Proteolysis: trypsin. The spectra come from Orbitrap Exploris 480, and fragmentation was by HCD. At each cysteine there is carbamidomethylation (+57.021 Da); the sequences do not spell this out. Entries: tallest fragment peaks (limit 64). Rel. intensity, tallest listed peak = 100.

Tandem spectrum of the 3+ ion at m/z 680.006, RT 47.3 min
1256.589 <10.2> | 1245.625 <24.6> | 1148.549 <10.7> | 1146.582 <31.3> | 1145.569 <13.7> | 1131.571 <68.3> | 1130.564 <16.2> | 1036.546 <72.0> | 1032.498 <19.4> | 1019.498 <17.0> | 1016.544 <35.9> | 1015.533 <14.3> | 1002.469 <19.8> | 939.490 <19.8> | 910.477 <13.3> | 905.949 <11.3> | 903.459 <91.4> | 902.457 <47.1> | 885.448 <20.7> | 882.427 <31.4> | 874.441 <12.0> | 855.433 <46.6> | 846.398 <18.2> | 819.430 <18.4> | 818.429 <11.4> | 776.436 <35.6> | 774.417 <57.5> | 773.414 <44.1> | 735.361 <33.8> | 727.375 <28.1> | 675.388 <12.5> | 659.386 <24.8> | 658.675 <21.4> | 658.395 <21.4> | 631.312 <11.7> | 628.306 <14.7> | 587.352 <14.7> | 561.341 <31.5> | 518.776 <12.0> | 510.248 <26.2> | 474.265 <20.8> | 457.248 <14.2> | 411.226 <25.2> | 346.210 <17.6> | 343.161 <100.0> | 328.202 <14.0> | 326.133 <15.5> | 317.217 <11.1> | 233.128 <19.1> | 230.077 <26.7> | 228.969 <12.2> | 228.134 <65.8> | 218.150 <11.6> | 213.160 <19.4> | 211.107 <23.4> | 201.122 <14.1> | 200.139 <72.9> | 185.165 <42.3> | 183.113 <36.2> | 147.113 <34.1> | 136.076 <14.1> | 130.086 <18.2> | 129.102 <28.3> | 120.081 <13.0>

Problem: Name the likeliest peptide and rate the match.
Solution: {"NLVREDQM[+15.9949]PYTNPFGLK": 0.99}

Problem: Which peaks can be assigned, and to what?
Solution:
  147.113 y1
  317.217 y3
  561.341 y5
  675.388 y6
  776.436 y7
  939.490 y8
  1036.546 y9
  518.776 y9(2+)
  905.949 y15(2+)
  228.134 b2
  727.375 b6
  855.433 b7
  1002.469 b8
  129.102 y1-18
  130.086 y1-17
  211.107 b2-17
  200.139 a2
  658.675 precursor-64(3+)
  120.081 imm(F)
  136.076 imm(Y)

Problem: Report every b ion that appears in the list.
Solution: b2, b6, b7 and b8.

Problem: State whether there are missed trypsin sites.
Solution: Missed sites: 1, after R4.